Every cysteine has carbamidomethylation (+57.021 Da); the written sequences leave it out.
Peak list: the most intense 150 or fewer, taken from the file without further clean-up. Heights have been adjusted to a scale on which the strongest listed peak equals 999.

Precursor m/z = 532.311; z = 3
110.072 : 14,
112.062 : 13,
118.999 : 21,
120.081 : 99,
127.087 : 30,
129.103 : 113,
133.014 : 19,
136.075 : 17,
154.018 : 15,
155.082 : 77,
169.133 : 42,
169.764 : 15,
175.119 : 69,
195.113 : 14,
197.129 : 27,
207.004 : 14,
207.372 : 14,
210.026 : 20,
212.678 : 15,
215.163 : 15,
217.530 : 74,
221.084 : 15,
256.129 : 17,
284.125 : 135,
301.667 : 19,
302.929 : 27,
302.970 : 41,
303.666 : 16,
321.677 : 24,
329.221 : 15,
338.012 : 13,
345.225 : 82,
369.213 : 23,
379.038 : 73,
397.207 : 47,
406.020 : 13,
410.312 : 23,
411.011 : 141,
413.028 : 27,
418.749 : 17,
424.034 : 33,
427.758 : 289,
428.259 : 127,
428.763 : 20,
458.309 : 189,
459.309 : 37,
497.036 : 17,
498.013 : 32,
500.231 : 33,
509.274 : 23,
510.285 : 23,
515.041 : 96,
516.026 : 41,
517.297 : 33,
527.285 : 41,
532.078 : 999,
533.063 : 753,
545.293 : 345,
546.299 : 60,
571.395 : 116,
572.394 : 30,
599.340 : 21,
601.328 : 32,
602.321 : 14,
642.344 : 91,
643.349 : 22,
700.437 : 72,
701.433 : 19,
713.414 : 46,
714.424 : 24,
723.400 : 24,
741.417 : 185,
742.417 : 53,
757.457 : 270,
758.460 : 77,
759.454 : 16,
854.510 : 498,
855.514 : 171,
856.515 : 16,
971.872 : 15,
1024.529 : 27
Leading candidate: KISSEPVPGEIIAVR - 0.99
PTMs: none | Matched intensity: 51% | Source protein: Lethal(3)malignant brain tumor-like protein 2 (L3MBTL2, Q969R5) | Protein positions: 659-673 | Neutral mass: 1593.911 Da | Order not fixed by the main ion series: K1-S3, S4-E5, A13-V14
Assignments: 127.087 int. PG-CO, 155.082 int. PG, 169.133 int. PV-CO, 175.119 y1, 197.129 int. PV, 284.125 int. PGE, 321.677 b6(2+), 329.221 b3, 345.225 y3, 397.207 int. PGEI, 418.749 y8-H2O(2+), 427.758 y8(2+), 428.259 y8(2+) 13C, 428.763 y8(2+) 13C2, 458.309 y4, 459.309 y4 13C, 517.297 a5, 527.285 b5-H2O, 545.293 b5, 546.299 b5 13C, 571.395 y5, 572.394 y5 13C, 642.344 b6, 643.349 b6 13C, 700.437 y6, 723.400 b7-H2O, 741.417 b7, 742.417 b7 13C, 757.457 y7, 758.460 y7 13C, 854.510 y8, 855.514 y8 13C, 856.515 y8 13C2, 1024.529 b10

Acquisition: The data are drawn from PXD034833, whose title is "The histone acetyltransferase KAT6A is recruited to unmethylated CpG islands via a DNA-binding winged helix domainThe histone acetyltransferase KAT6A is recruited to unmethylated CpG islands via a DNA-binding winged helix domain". The biological material was derived from Homo sapiens. Experimental condition: strain: HEK293; material: cells; extract: FLAG immunoprecipitation. The digestion used trypsin. Spectra were recorded on Q Exactive HF using HCD fragmentation.